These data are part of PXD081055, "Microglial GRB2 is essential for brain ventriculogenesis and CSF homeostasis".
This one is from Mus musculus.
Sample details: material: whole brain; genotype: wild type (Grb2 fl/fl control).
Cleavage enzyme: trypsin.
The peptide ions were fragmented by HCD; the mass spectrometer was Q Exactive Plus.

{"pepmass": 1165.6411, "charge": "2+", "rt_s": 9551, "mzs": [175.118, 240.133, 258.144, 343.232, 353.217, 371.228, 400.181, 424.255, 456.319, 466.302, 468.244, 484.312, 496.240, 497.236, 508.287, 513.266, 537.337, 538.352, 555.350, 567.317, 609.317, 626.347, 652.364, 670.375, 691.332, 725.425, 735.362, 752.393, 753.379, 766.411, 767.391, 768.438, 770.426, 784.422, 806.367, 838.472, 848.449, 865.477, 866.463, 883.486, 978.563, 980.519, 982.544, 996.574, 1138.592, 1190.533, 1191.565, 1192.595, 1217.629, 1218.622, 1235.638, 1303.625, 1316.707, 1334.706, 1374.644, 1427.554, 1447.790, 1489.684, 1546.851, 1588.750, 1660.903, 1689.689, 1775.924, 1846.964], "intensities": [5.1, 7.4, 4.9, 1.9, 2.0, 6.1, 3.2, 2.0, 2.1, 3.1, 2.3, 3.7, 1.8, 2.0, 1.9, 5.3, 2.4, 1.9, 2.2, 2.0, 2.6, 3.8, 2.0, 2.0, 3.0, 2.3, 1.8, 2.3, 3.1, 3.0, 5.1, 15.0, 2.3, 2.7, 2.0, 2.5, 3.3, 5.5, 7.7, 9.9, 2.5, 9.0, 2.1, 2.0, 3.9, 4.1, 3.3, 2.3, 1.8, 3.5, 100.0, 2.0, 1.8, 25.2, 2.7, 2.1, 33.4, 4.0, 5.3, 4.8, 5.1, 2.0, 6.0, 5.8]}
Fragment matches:
mz,ion
175.118,y1
508.287,y4
768.438,y6
980.519,y8
1138.592,y10
1235.638,y11
1334.706,y12
1546.851,y14
1660.903,y15
1775.924,y16
1846.964,y17
258.144,b3
371.228,b4
484.312,b5
555.350,b6
670.375,b7
784.422,b8
883.486,b9
996.574,b10
1217.629,y11-H2O
1218.622,y11-NH3
609.317,y11-H2O^2
1316.707,y12-H2O
240.133,b3-H2O
353.217,b4-H2O
466.302,b5-H2O
537.337,b6-H2O
652.364,b7-H2O
766.411,b8-H2O
767.391,b8-NH3
865.477,b9-H2O
866.463,b9-NH3
978.563,b10-H2O
343.232,a4
456.319,a5
400.181,internal-ADNV
Sequence: GTVLLADNVIVPGTPDFLAYVR
Confidence: almost certain, 99%
Runners-up: none close
Mods: none; Formula: C108H172N26O31; Monoisotopic mass: 2329.2682 Da; Backbone bonds with an ion: 14 of 21; From protein: Catechol O-methyltransferase (Comt, O88587); Position in protein: 206-227; Protein's organism: Mus musculus; Precursor neutral mass: 2329.268 Da